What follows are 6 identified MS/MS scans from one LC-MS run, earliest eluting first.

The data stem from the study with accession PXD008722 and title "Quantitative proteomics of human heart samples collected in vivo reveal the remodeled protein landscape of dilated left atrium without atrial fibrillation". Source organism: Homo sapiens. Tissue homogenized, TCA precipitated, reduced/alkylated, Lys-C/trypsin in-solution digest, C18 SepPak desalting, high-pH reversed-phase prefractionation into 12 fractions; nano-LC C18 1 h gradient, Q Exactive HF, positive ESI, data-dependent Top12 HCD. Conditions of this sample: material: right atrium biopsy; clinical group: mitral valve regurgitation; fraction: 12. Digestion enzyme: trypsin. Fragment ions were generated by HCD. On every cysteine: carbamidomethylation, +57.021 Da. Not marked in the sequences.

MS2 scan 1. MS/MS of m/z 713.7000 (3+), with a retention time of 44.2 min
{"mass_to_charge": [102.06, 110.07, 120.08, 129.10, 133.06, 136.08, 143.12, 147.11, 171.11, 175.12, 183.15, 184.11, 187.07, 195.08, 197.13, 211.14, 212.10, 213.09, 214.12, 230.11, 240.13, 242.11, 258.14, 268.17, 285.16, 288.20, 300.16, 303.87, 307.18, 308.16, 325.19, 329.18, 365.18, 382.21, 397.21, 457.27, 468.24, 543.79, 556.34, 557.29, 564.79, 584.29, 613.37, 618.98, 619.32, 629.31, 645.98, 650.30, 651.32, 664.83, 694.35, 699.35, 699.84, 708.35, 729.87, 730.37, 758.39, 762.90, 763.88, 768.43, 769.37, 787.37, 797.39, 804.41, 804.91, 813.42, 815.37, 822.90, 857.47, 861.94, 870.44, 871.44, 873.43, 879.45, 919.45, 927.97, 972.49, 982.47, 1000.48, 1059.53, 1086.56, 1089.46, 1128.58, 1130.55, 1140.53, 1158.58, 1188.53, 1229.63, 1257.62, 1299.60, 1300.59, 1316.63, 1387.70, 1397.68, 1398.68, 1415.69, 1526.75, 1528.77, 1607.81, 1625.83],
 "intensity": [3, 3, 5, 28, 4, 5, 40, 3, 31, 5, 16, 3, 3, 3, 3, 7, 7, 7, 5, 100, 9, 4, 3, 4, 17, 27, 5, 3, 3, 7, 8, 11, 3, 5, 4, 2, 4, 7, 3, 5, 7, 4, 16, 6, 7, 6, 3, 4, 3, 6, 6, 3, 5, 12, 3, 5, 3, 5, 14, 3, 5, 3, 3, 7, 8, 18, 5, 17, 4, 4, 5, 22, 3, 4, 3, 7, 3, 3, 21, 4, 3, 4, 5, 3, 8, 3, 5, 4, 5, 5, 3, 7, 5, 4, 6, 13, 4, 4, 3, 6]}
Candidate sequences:
- AVNPLGEASVDCRVDVKVPN, 99%
Theoretical neutral mass: 2138.0790 Da
Precursor error: -0.4 ppm
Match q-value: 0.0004
Fragment assignments: {"imm. E": 102.06, "y1": 133.06, "a2": 143.12, "b2": 171.11, "y2-H2O": 212.10, "y2-NH3": 213.09, "y2": 230.11, "internal ASV-H2O": 240.13, "internal ASV": 258.14, "internal PLG": 268.17, "b3": 285.16, "internal LGE": 300.16, "internal NPL": 325.19, "y3": 329.18, "b4-NH3": 365.18, "b4": 382.21, "internal PLGE": 397.21, "y4": 457.27, "internal PLGEA": 468.24, "y9++": 543.79, "y5": 556.34, "y17+++": 618.98, "y17+++ iso1": 619.32, "y12++": 694.35, "y13++": 729.87, "y13++ iso1": 730.37, "y15++": 822.90, "y16-H2O++": 870.44, "y16++": 879.45, "y17-NH3++": 919.45, "y17++": 927.97, "y12": 1387.70}

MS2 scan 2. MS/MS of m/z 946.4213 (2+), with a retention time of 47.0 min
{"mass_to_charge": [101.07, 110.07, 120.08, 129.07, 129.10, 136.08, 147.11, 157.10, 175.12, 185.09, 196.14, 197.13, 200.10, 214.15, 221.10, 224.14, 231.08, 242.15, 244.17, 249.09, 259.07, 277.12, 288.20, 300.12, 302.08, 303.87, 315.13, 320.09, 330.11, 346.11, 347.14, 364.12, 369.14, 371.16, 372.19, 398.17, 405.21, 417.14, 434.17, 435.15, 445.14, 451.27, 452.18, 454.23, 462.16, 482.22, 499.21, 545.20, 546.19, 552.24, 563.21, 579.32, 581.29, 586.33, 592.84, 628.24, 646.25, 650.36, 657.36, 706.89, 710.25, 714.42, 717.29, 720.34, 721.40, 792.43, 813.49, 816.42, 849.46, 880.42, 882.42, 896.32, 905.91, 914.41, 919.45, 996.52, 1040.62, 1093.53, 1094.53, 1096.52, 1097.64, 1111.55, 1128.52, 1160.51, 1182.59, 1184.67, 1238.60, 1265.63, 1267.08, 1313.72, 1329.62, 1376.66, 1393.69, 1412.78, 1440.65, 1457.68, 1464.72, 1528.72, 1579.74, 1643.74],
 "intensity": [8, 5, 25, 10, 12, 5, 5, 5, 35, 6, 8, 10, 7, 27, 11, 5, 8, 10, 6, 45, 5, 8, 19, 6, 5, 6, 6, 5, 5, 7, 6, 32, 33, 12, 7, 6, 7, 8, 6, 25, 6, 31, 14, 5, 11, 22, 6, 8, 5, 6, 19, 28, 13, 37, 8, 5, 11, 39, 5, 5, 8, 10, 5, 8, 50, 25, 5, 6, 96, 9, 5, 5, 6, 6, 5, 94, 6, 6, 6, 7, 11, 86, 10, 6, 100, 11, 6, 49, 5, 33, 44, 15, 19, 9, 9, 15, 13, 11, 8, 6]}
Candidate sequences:
- M[Oxidation]TDAQM[Oxidation]ADFGAAAQYLR, 99%
Theoretical neutral mass: 1890.8240 Da
Precursor error: +2.1 ppm
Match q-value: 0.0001
Fragment assignments: {"imm. Q": 101.07, "imm. F": 120.08, "internal GA": 129.07, "imm. Y": 136.08, "y1": 175.12, "b2-CH4SO": 185.09, "internal AQ": 200.10, "a2": 221.10, "b2-H2O": 231.08, "b2": 249.09, "y2": 288.20, "b3-CH4SO": 300.12, "internal DAQ": 315.13, "b3-H2O": 346.11, "internal AQM[Oxidation]": 347.14, "b3": 364.12, "b4-CH4SO": 371.16, "b4-H2O": 417.14, "b4": 435.15, "y3": 451.27, "internal DAQM[Oxidation]": 462.16, "b5-CH4SO": 499.21, "b5-H2O": 545.20, "b5": 563.21, "y4": 579.32, "b6-CH4SO": 646.25, "y5": 650.36, "b6": 710.25, "b7-CH4SO": 717.29, "y13-H2O++": 720.34, "y6": 721.40, "y7": 792.43, "y8": 849.46, "b8": 896.32, "prec-CH4SO++": 914.41, "y9": 996.52, "y10-NH3": 1094.53, "y10": 1111.55, "y11": 1182.59, "y12-CH4SO": 1265.63, "y12": 1329.62, "y13-CH4SO": 1393.69, "y13-NH3": 1440.65, "y13": 1457.68, "y14-CH4SO": 1464.72, "y14": 1528.72, "y15-CH4SO": 1579.74, "y15": 1643.74}

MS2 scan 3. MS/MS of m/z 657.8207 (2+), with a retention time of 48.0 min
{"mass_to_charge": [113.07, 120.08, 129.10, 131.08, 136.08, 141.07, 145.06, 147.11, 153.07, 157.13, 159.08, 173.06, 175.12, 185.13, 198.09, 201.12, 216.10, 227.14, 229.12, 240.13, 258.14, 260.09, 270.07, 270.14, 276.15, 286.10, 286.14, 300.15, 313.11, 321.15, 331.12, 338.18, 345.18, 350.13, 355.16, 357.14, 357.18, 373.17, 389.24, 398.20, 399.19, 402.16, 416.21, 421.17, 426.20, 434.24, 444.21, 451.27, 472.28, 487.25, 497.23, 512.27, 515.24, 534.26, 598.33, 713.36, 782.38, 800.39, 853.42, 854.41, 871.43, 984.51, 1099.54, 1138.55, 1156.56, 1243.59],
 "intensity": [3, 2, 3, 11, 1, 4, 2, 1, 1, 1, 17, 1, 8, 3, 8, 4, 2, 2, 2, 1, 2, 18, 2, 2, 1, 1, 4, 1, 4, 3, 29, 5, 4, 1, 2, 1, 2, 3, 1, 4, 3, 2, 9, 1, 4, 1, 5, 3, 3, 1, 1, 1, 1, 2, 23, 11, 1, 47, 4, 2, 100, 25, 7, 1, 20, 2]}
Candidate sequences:
- ASGDIASDFLYR, 99%
Theoretical neutral mass: 1313.6252 Da
Precursor error: +1.3 ppm
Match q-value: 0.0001
Fragment assignments: {"imm. F": 120.08, "a2": 131.08, "imm. Y": 136.08, "b2-H2O": 141.07, "internal SG": 145.06, "internal IA-CO": 157.13, "b2": 159.08, "internal GD": 173.06, "y1": 175.12, "internal IA": 185.13, "b3-H2O": 198.09, "internal DI-CO": 201.12, "b3": 216.10, "internal DI": 229.12, "internal SGD": 260.09, "internal GDI": 286.14, "internal DIA": 300.15, "b4-H2O": 313.11, "y2-NH3": 321.15, "b4": 331.12, "y2": 338.18, "internal SDF": 350.13, "internal GDIA": 357.18, "internal SGDI": 373.17, "a5": 416.21, "internal ASDF": 421.17, "b5-H2O": 426.20, "y3-NH3": 434.24, "b5": 444.21, "y3": 451.27, "a6": 487.25, "b6-H2O": 497.23, "b6": 515.24, "y4": 598.33, "y5": 713.36, "y6-H2O": 782.38, "y6": 800.39, "y7-H2O": 853.42, "y7-NH3": 854.41, "y7": 871.43, "y8": 984.51, "y9": 1099.54, "y10-H2O": 1138.55, "y10": 1156.56, "y11": 1243.59}

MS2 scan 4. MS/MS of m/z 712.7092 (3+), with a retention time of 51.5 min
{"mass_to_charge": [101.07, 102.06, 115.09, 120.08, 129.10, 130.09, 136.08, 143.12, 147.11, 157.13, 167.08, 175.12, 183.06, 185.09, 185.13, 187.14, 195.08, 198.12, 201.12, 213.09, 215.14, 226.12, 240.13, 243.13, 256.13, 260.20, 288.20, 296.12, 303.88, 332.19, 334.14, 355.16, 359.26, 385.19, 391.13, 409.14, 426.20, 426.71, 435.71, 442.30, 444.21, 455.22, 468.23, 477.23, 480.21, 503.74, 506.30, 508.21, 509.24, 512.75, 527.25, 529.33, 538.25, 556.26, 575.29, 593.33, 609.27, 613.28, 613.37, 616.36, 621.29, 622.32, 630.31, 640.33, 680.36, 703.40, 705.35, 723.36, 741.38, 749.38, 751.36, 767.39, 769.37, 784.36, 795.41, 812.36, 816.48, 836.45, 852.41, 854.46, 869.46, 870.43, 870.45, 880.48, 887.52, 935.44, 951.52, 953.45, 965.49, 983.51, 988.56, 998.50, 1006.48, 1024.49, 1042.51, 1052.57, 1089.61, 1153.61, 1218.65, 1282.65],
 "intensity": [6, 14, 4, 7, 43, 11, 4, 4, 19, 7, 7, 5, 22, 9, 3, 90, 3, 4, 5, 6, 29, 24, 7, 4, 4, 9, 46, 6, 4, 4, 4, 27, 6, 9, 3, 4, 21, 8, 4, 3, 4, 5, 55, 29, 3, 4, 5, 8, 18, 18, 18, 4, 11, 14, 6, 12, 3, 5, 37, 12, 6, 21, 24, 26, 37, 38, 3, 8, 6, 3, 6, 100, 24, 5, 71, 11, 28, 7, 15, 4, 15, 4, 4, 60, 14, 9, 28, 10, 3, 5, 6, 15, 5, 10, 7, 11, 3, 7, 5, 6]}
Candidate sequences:
- TLPQEATIETTAISSSM[Oxidation]VIK, 99%
Theoretical neutral mass: 2135.1032 Da
Precursor error: +1.2 ppm
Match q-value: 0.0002
Fragment assignments: {"imm. Q": 101.07, "imm. E": 102.06, "y1-H2O": 129.10, "y1-NH3": 130.09, "y1": 147.11, "a2": 187.14, "b2": 215.14, "y2": 260.20, "internal SM[Oxidation]V": 334.14, "internal PQE": 355.16, "y3": 359.26, "internal SSSM[Oxidation]": 409.14, "internal PQEA": 426.20, "y4-CH4SO": 442.30, "y4": 506.30, "internal PQEAT": 527.25, "y5-CH4SO": 529.33, "y5": 593.33, "y6-CH4SO": 616.36, "b6-H2O": 622.32, "b6": 640.33, "y6": 680.36, "y7-CH4SO": 703.40, "b7-H2O": 723.36, "b7": 741.38, "y7-H2O": 749.38, "y7": 767.39, "y8-CH4SO": 816.48, "b8-H2O": 836.45, "b8": 854.46, "y8": 880.48, "y9-CH4SO": 887.52, "y9": 951.52, "b9-H2O": 965.49, "b9": 983.51, "y10-CH4SO": 988.56, "y10": 1052.57, "y11": 1153.61, "y12-CH4SO": 1218.65, "y12": 1282.65}

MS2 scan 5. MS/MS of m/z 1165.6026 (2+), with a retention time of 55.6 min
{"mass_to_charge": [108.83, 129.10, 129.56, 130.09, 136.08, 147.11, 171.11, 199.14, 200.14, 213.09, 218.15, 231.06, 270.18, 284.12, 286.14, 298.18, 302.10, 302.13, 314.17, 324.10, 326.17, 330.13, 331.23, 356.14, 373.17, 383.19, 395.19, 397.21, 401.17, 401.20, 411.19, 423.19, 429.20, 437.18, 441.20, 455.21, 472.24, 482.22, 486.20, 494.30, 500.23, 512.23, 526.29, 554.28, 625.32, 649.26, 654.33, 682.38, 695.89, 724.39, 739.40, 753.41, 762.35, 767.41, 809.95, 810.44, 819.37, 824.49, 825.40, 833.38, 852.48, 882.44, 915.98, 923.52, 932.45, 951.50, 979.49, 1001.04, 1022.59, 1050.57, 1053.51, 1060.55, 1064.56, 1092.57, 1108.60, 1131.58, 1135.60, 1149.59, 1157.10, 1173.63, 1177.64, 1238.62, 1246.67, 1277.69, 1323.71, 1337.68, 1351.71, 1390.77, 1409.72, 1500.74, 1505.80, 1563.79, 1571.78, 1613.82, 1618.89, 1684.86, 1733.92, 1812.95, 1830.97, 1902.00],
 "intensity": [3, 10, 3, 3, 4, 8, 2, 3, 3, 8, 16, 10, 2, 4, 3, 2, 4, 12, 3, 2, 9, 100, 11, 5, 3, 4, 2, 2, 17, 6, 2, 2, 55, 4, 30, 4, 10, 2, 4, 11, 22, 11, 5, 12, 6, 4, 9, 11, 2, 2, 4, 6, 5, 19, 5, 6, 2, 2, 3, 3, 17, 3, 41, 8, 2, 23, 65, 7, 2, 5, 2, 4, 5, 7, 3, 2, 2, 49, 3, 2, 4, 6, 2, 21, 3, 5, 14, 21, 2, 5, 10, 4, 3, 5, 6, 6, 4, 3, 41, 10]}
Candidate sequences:
- DDVVAPDLDLKGLPDLCYLAK, 99%
Theoretical neutral mass: 2329.1875 Da
Precursor error: +1.3 ppm
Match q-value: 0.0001
Fragment assignments: {"y1-H2O": 129.10, "y1-NH3": 130.09, "imm. Y": 136.08, "y1": 147.11, "internal VA": 171.11, "internal VV": 199.14, "y2-H2O": 200.14, "internal PD": 213.09, "y2": 218.15, "b2": 231.06, "internal VVA": 270.18, "internal APD": 284.12, "a3": 302.13, "internal DVV": 314.17, "internal CY": 324.10, "internal PDL": 326.17, "b3": 330.13, "y3": 331.23, "internal VAPD": 383.19, "internal APDL": 397.21, "a4": 401.20, "b4-H2O": 411.19, "b4": 429.20, "internal LCY": 437.18, "internal PDLD": 441.20, "a5": 472.24, "b5-H2O": 482.22, "internal PDLC": 486.20, "y4": 494.30, "b5": 500.23, "internal PDLDL": 554.28, "internal PDLCY": 649.26, "y5": 654.33, "internal PDLDLK": 682.38, "y12++": 695.89, "y13++": 753.41, "internal PDLCYL": 762.35, "y6": 767.41, "y14++": 809.95, "y14++ iso1": 810.44, "b8": 825.40, "y7": 882.44, "y16++": 915.98, "y17++": 951.50, "y8": 979.49, "y18++": 1001.04, "y19++": 1050.57, "b10": 1053.51, "y9": 1092.57, "y10-H2O": 1131.58, "y10": 1149.59, "prec-NH3++": 1157.10, "b12": 1238.62, "y11": 1277.69, "a13": 1323.71, "b13": 1351.71, "y12": 1390.77, "y13": 1505.80, "b15": 1563.79, "y14": 1618.89, "y15": 1733.92, "y16-H2O": 1812.95, "y16": 1830.97, "y17": 1902.00}

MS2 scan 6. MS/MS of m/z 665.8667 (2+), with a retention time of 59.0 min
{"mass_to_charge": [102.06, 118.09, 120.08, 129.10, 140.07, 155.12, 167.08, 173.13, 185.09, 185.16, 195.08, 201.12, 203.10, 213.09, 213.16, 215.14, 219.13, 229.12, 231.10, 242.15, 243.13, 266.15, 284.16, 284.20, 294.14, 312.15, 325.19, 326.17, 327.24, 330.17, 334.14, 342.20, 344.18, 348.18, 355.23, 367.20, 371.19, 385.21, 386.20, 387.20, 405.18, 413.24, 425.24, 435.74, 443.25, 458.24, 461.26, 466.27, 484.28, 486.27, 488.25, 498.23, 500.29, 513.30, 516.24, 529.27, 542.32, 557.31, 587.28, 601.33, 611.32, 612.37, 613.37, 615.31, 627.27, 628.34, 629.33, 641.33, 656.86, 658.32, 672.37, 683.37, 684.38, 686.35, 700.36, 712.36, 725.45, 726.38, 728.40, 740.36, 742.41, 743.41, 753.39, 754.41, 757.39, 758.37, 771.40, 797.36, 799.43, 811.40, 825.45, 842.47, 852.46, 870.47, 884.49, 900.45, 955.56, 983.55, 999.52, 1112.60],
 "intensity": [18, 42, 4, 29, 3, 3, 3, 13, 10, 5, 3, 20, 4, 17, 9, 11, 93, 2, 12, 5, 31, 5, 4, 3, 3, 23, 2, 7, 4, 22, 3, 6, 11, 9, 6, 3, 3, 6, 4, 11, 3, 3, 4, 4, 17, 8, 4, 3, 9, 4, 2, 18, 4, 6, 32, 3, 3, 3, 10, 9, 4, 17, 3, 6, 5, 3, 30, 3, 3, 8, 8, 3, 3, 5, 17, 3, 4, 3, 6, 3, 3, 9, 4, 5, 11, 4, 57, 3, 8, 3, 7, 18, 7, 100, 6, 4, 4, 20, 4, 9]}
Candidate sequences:
- [Gln->pyro-Glu]-QFKEIAAVIETV, 99%
Theoretical neutral mass: 1329.7180 Da
Precursor error: +0.6 ppm
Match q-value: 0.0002
Fragment assignments: {"imm. E": 102.06, "y1": 118.09, "imm. F": 120.08, "internal VI-CO": 185.16, "y2-H2O": 201.12, "internal ET-CO": 203.10, "internal ET-H2O": 213.09, "internal VI": 213.16, "internal EI-CO": 215.14, "y2": 219.13, "internal ET": 231.10, "internal AAV": 242.15, "internal EI": 243.13, "internal AVI": 284.20, "internal IET-H2O": 326.17, "y3-H2O": 330.17, "internal VIE": 342.20, "internal IET": 344.18, "y3": 348.18, "internal IAAV": 355.23, "internal EIAA": 385.21, "b7++": 386.20, "b3": 387.20, "internal AVIE": 413.24, "b8++": 435.74, "y4-H2O": 443.25, "y4": 461.26, "a4": 488.25, "b4-H2O": 498.23, "b4": 516.24, "y5-H2O": 542.32, "a5": 601.33, "b5-H2O": 611.32, "b5": 629.33, "prec-H2O++": 656.86, "a6": 672.37, "y7-H2O": 684.38, "b6": 700.36, "a7": 743.41, "b7-H2O": 753.39, "b7": 771.40, "a8": 842.47, "b8-H2O": 852.46, "b8": 870.47, "a9": 955.56, "b9": 983.55, "b10": 1112.60}